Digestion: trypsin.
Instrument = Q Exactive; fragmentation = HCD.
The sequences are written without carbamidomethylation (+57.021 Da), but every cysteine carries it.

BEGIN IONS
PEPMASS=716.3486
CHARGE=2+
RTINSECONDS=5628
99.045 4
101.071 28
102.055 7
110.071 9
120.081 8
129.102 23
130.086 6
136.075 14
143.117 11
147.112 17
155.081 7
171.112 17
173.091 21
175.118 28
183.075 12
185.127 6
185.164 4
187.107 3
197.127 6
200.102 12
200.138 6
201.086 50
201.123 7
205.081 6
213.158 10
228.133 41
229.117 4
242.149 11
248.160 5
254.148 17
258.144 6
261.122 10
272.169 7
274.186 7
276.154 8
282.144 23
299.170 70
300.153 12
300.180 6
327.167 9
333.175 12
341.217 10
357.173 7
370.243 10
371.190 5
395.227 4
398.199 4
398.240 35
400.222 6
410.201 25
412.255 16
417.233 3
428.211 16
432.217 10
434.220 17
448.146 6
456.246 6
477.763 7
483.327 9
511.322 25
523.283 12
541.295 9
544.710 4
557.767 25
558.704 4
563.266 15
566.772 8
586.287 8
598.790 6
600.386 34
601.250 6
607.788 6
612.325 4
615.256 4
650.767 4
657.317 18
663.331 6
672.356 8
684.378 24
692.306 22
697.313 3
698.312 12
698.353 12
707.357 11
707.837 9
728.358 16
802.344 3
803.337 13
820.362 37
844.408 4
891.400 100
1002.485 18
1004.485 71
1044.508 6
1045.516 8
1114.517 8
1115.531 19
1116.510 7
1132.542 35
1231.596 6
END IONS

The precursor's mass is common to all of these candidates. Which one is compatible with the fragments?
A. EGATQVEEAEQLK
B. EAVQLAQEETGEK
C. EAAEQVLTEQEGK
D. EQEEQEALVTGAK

EAVQLAQEETGEK, candidate B. For the b and y ions, the match counts are 2 for A, 15 for B, 4 for C and 2 for D.

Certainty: almost certain
Fragment ions: 101.071 Imm-Q; 102.055 a1; 129.102 y1-H2O; 130.086 y1-NH3; 143.117 AV-CO internal; 147.112 y1; 171.112 AV internal; 173.091 a2; 183.075 b2-H2O; 185.127 LA internal; 200.102 AQ internal; 200.138 VQ-CO internal; 201.086 b2; 228.133 VQ internal; 242.149 QL internal; 258.144 y2-H2O; 276.154 y2; 282.144 b3-H2O; 299.170 AVQ internal; 300.153 b3; 333.175 y3; 341.217 VQL internal; 410.201 b4-H2O; 412.255 AVQL internal; 428.211 b4; 434.220 y4; 523.283 b5-H2O; 541.295 b5; 557.767 y10-H2O++; 563.266 y5; 566.772 y10++; 692.306 y6; 707.837 prec-NH3++; 803.337 y7-NH3; 820.362 y7; 891.400 y8; 1004.485 y9; 1132.542 y10